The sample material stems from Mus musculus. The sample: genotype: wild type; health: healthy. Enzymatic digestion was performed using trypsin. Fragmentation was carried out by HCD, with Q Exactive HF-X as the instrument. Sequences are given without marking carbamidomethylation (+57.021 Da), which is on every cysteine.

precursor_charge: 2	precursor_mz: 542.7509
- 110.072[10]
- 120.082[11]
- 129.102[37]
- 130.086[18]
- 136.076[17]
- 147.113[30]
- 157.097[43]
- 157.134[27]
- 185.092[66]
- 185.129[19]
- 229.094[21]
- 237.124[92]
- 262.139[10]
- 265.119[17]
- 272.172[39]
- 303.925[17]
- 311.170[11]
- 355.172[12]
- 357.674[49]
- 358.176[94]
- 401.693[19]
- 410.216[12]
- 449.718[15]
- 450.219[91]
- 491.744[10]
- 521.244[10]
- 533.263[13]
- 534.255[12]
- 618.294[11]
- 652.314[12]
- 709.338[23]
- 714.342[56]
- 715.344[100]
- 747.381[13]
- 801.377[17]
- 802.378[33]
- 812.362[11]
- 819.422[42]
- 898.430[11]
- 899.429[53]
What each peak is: -
Sequence: not identified